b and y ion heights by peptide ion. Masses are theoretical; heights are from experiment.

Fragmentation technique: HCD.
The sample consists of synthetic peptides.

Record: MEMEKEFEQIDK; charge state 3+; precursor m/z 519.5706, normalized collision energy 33
147.113 [509] "y1"
261.090 [949] "b2"
262.140 [739] "y2"
375.224 [310] "y3"
390.200 [30] "y6++"
392.131 [40] "b3"
503.282 [280] "y4"
518.769 [509] "y8++"
521.173 [20] "b4"
583.290 [190] "y9++"
632.325 [280] "y5"
648.286 [20] "b10++"
648.811 [999] "y10++"
713.332 [759] "y11++"
778.311 [50] "b6"
779.393 [509] "y6"
908.436 [549] "y7"
925.379 [20] "b7"
1036.531 [320] "y8"
1054.422 [10] "b8"
1165.573 [180] "y9"
1182.481 [20] "b9"

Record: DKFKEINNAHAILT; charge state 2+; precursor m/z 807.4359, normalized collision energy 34
120.066 [20] "y1"
233.150 [150] "y2"
244.129 [430] "b2"
391.198 [380] "b3"
495.256 [20] "b8++"
519.293 [100] "b4"
530.775 [50] "b9++"
554.330 [80] "y5"
599.304 [779] "b10++"
625.367 [20] "y6"
634.823 [999] "b11++"
648.335 [100] "b5"
685.875 [10] "y12++"
691.365 [310] "b12++"
739.410 [30] "y7"
747.907 [110] "b13++"
749.922 [240] "y13++"
761.419 [50] "b6"
853.453 [40] "y8"
875.462 [20] "b7"
966.537 [20] "y9"
989.505 [20] "b8"
1060.542 [180] "b9"
1095.579 [30] "y10"
1197.601 [20] "b10"
1223.674 [20] "y11"

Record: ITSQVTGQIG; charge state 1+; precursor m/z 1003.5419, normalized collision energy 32
189.123 [48] "y2"
215.139 [690] "b2"
302.171 [71] "b3"
317.182 [83] "y3"
430.230 [999] "b4"
475.251 [131] "y5"
529.298 [904] "b5"
630.346 [369] "b6"
687.367 [226] "b7"
815.426 [642] "b8"
928.510 [155] "b9"

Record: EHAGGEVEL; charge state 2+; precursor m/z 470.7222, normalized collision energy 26
132.102 [709] "y1"
261.145 [110] "y2"
267.109 [130] "b2"
338.146 [80] "b3"
405.175 [60] "b8++"
581.231 [440] "b6"
680.300 [999] "b7"
809.342 [939] "b8"

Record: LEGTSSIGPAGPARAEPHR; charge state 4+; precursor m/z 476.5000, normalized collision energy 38
175.119 [559] "y1"
243.134 [160] "b2"
300.155 [50] "b3"
386.876 [110] "y11+++"
401.203 [30] "b4"
409.231 [460] "y3"
418.728 [20] "y7++"
467.254 [190] "y8++"
495.765 [559] "y9++"
531.284 [999] "y10++"
538.273 [50] "y4"
575.267 [40] "b6"
579.810 [619] "y11++"
608.321 [869] "y12++"
609.310 [250] "y5"
664.863 [100] "y13++"
708.379 [70] "y14++"
751.895 [70] "y15++"

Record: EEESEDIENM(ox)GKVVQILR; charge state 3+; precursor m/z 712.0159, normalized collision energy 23
175.119 [20] "y1"
259.092 [150] "b2"
288.203 [10] "y2"
314.711 [10] "y5++"
388.135 [60] "b3"
401.287 [20] "y3"
456.803 [50] "y8++"
475.167 [10] "b4"
529.346 [90] "y4"
530.321 [40] "y9++"
587.342 [200] "y10++"
628.414 [70] "y5"
651.864 [659] "y11++"
708.406 [350] "y12++"
719.237 [10] "b6"
727.482 [60] "y6"
765.919 [999] "y13++"
830.440 [440] "y14++"
873.956 [649] "y15++"
938.478 [470] "y16++"
1002.999 [20] "y17++"

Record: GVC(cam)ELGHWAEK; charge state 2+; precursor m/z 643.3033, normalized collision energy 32
147.113 [320] "y1"
157.097 [280] "b2"
276.155 [190] "y2"
317.128 [400] "b3"
347.193 [300] "y3"
364.180 [20] "y6++"
420.722 [30] "y7++"
446.170 [170] "b4"
533.272 [559] "y4"
559.254 [20] "b5"
565.258 [999] "y9++"
614.793 [60] "y10++"
670.331 [260] "y5"
727.352 [989] "y6"
753.335 [130] "b7"
840.436 [749] "y7"
939.414 [110] "b8"
969.479 [460] "y8"
1010.451 [130] "b9"
1129.510 [569] "y9"
1139.494 [90] "b10"

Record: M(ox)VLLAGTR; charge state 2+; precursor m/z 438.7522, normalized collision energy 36
175.119 [290] "y1"
247.111 [320] "b2"
276.167 [30] "y2"
333.188 [210] "y3"
360.195 [270] "b3"
404.225 [559] "y4"
473.279 [30] "b4"
517.309 [789] "y5"
630.393 [999] "y6"
729.462 [130] "y7"

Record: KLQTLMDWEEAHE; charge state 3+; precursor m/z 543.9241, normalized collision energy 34
148.060 [460] "y1"
242.186 [100] "b2"
285.119 [999] "y2"
356.156 [460] "y3"
370.245 [190] "b3"
400.664 [90] "y6++"
471.293 [310] "b4"
485.199 [569] "y4"
508.765 [10] "b8++"
584.377 [609] "b5"
614.242 [679] "y5"
715.417 [130] "b6"
800.321 [230] "y6"
830.444 [430] "b7"
915.348 [220] "y7"
1016.523 [60] "b8"
1046.388 [50] "y8"

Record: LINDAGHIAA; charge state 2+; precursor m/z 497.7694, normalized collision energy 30
161.092 [50] "y2"
227.175 [470] "b2"
274.176 [20] "y3"
341.218 [60] "b3"
361.185 [50] "b7++"
411.235 [90] "y4"
417.727 [40] "b8++"
441.227 [60] "y9++"
456.245 [20] "b4"
468.257 [110] "y5"
539.294 [180] "y6"
654.321 [160] "y7"
721.363 [130] "b7"
768.363 [999] "y8"
834.447 [20] "b8"
881.448 [130] "y9"

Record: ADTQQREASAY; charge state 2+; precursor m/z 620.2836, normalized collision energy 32
182.081 [999] "y1"
187.071 [180] "b2"
253.118 [410] "y2"
288.119 [60] "b3"
340.150 [60] "y3"
415.194 [100] "b7++"
450.712 [50] "b8++"
494.228 [90] "b9++"
544.236 [40] "b5"
696.331 [210] "y6"
700.337 [160] "b6"
824.390 [320] "y7"
829.380 [180] "b7"
900.417 [320] "b8"
952.448 [230] "y8"
987.449 [509] "b9"
1053.496 [130] "y9"
1058.486 [410] "b10"

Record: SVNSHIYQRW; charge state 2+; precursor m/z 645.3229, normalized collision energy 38
187.108 [300] "b2"
205.097 [50] "y1"
301.151 [120] "b3"
361.198 [120] "y2"
388.183 [40] "b4"
451.735 [220] "y6++"
489.257 [190] "y3"
495.251 [80] "y7++"
525.242 [160] "b5"
543.278 [50] "b9++"
552.273 [150] "y8++"
601.807 [20] "y9++"
638.326 [60] "b6"
652.320 [999] "y4"
765.404 [869] "y5"
801.389 [20] "b7"
902.463 [350] "y6"
989.495 [260] "y7"
1103.538 [350] "y8"

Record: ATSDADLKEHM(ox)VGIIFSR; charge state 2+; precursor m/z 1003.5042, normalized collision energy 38
173.092 [377] "b2"
175.119 [659] "y1"
262.151 [302] "y2"
375.151 [358] "b4"
409.219 [565] "y3"
446.188 [94] "b5"
522.303 [490] "y4"
561.215 [509] "b6"
674.299 [113] "b7"
692.409 [999] "y6"
791.477 [942] "y7"
931.437 [377] "b9"
938.513 [94] "y8"
1075.572 [245] "y9"
1204.614 [132] "y10"